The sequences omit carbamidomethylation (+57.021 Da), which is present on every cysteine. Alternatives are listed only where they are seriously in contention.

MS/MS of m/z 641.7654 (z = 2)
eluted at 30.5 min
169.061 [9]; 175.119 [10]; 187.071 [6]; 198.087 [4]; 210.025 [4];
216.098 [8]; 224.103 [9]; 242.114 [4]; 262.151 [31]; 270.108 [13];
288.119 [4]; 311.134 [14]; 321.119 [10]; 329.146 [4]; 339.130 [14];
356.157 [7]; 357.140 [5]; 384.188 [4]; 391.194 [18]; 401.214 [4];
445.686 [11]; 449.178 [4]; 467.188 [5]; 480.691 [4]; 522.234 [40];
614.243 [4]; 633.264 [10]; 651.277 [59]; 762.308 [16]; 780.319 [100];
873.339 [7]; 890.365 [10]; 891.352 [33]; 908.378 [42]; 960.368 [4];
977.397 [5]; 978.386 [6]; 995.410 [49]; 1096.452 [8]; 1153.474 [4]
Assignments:
mz,ion
175.119,y1 +R
262.151,y2 +S
391.194,y3 +E
522.234,y4 +M
651.277,y5 +E
780.319,y6 +E
908.378,y7 +Q
995.410,y8 +S
1096.452,y9 +T
1153.474,y10 +G
187.071,b2 +EG
288.119,b3 +T
633.264,y5-H2O
762.308,y6-H2O
890.365,y7-H2O
891.352,y7-NH3
445.686,y7-H2O++
977.397,y8-H2O
978.386,y8-NH3
169.061,b2-H2O
270.108,b3-H2O
357.140,b4-H2O
614.243,b6-H2O
198.087,int SQ-H2O
216.098,int SQ
Peptide: EGTSQEEMESR
Confidence: 99%
Molecular formula: C48H79N15O24S
Calculated mass: 1281.5143 Da
Error: +1.5 ppm
Bond coverage: 10 of 10
Source protein: Sestrin-2 (SESN2, P58004)
Position in protein: 276-286
Taxon: Homo sapiens
Observed mass: 1281.516 Da
Peptide ends: one end was not made by the enzyme
Residues the ladder does not order: none

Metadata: Origin (species): Homo sapiens. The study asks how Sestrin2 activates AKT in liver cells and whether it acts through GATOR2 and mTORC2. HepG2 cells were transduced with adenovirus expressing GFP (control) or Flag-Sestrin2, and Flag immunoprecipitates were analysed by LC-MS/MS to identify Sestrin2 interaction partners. HepG2 lysates (CHAPS buffer) Flag-bead pull-down, on-bead reduction, alkylation, trypsin digestion, C18 desalting; nano-LC on 50 cm PepMap C18, 180 min gradient; Orbitrap Fusion, data-dependent CID MS/MS, top speed. The sample: strain: HepG2; material: cell lysate; extract: anti-Flag pull-down; time: 24 h after adenovirus. The protease used was trypsin. Run on Orbitrap Fusion, fragmented with HCD.